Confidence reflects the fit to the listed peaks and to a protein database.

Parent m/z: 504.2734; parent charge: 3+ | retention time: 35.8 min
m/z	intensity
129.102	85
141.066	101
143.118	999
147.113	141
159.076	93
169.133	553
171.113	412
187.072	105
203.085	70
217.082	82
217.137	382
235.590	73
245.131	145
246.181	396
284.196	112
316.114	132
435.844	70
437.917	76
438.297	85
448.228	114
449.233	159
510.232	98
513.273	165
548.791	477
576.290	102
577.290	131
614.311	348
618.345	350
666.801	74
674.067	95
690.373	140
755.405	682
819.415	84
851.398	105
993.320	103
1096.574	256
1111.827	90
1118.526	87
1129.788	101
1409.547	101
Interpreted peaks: y1-H2O at 129.102; a2 at 143.118; y1 at 147.113; b2 at 171.113; internal MA at 203.085; internal SE at 217.082; internal LM-CO at 217.137; internal LM at 245.131; y2 at 246.181; b3 at 284.196; y10^2 at 513.273; y11^2 at 548.791; y12^2 at 614.311; y6 at 618.345; y7 at 755.405; y11 at 1096.574
Best hit: AVLMAGNVHGVSEVK, probability 99%
Mods: none; Molecular formula: C65H111N19O20S; Precursor mass error: +0.7 ppm; Backbone bonds with an ion: 8 of 14; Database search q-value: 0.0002; Protein's organism: Candidatus Thiodictyon; Measured neutral mass: 1509.798 Da

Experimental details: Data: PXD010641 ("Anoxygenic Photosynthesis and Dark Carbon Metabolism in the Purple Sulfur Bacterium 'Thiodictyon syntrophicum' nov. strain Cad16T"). Organism: Candidatus Thiodictyon syntrophicum str. Cad16. Sample details: strain: Cad16T; genome: GCA_002813775.1; material: cells from in situ dialysis bag culture; medium: autotrophic Pfennig's medium II; setting: Lake Cadagno chemocline, in situ. Digestion of the proteins employed trypsin. Instrument: Q Exactive (fragmentation by HCD).